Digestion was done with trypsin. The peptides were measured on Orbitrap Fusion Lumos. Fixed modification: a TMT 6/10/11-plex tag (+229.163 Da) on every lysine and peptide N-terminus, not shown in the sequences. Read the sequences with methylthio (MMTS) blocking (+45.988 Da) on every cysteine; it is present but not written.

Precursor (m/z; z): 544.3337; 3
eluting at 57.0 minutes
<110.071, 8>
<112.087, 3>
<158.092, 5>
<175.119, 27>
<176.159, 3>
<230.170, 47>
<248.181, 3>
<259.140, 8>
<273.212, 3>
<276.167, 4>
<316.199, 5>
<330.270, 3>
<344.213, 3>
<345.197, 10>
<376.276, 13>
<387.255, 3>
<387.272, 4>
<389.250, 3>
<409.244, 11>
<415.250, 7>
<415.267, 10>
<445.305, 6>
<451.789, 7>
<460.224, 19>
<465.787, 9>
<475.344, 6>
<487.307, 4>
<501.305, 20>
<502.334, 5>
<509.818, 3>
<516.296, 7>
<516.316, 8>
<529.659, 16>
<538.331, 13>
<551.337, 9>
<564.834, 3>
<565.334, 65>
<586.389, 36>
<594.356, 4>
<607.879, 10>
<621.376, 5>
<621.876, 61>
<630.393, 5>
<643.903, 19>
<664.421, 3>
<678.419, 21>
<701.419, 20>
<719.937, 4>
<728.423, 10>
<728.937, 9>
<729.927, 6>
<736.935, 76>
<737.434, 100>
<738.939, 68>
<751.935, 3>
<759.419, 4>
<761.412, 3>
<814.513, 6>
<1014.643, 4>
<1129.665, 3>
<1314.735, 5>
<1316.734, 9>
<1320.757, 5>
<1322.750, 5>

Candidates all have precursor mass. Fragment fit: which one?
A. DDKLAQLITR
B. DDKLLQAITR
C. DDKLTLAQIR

Answer: A

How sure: 0.99
Peak assignments: [(112.087, "immonium R-NH3"), (158.092, "y1-NH3"), (175.119, "y1"), (230.170, "whole tag"), (259.140, "y2-NH3"), (276.167, "y2"), (345.197, "b1"), (389.250, "y3"), (409.244, "b3^2"), (460.224, "b2"), (465.787, "b4^2"), (501.305, "b5^2"), (502.334, "y4"), (538.331, "precursor-H2O^3"), (565.334, "b6^2"), (586.389, "y8^2"), (621.876, "b7^2"), (630.393, "y5"), (643.903, "y9^2"), (678.419, "b8^2"), (719.937, "b9-H2O^2"), (728.937, "b9^2"), (814.513, "y7"), (1129.665, "b6")]